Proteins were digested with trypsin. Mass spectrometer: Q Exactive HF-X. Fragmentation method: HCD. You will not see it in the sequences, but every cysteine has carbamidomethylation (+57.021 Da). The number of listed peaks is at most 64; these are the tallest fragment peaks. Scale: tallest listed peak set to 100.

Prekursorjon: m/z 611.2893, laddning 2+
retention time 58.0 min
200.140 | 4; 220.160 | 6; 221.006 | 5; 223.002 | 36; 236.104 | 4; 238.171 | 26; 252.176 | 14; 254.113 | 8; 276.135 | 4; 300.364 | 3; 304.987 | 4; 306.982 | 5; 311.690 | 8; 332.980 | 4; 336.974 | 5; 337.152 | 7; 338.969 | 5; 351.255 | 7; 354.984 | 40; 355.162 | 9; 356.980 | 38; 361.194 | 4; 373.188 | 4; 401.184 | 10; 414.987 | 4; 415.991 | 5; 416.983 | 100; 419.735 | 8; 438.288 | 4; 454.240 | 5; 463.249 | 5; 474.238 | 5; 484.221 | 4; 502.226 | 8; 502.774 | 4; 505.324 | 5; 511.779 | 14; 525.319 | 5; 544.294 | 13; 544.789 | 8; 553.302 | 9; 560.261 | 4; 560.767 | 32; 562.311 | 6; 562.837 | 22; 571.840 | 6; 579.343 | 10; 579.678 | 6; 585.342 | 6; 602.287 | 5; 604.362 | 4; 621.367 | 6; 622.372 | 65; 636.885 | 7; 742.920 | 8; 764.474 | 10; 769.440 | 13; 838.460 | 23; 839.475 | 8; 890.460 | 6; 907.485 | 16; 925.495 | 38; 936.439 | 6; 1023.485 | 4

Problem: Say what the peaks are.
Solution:
y2-H2O	220.160
y2	238.171
y6(2+)	311.690
y3	351.255
b4-H3PO4	355.162
y8-H3PO4(2+)	419.735
y4	438.288
y9-H3PO4(2+)	463.249
b5-H3PO4	502.226
y10-H3PO4(2+)	511.779
y5	525.319
y10(2+)	560.767
prec-H2O(2+)	602.287
y6-H2O	604.362
y6	622.372
y7	769.440
y8-H3PO4	838.460
y9-H3PO4	925.495
y8	936.439

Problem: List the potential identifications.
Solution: TPSS[Phospho]FPSSLSK[Label:2H(4)]
Match confidence: high, 99%

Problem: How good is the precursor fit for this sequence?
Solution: Computed m/z 611.2887, giving +1.0 ppm error.

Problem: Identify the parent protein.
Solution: Interactor protein for cytohesin exchange factors 1 (IPCEF1, Q8WWN9), residues 206 to 216; it is shared, with other genes numbering 1.